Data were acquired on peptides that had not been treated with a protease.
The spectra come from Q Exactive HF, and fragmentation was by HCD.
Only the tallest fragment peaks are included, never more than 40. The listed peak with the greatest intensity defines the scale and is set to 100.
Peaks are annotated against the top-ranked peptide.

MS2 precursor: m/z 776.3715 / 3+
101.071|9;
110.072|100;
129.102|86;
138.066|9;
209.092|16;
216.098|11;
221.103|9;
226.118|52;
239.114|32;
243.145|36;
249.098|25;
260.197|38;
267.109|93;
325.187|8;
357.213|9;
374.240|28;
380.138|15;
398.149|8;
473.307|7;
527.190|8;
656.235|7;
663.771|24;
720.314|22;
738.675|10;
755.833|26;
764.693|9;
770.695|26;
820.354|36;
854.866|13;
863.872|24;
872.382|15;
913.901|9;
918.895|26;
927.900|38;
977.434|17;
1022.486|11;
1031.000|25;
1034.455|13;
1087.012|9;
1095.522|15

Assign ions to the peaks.
m/z 260.197: y2
m/z 374.240: y3
m/z 473.307: y4
m/z 1031.000: y18^2
m/z 1095.522: y19^2
m/z 267.109: b2
m/z 398.149: b3
m/z 527.190: b4
m/z 656.235: b5
m/z 663.771: b11^2
m/z 720.314: b12^2
m/z 755.833: b13^2
m/z 820.354: b14^2
m/z 863.872: b15^2
m/z 927.900: b16^2
m/z 977.434: b17^2
m/z 1034.455: b18^2
m/z 357.213: y3-17
m/z 1022.486: y18-17^2
m/z 1087.012: y19-17^2
m/z 249.098: b2-18
m/z 380.138: b3-18
m/z 854.866: b15-18^2
m/z 918.895: b16-18^2
m/z 239.114: a2
m/z 770.695: precursor-17^3
m/z 216.098: int. SQ
m/z 243.145: int. NK
m/z 101.071: Q immonium
m/z 110.072: H immonium

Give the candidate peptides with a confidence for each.
- HEMEEAQERADIAESQVNKL	high, 99%

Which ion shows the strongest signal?
The peak at m/z 110.072 belongs to H immonium, i.e. the immonium ion of histidine.

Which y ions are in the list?
y2, y3, y4, y18 and y19.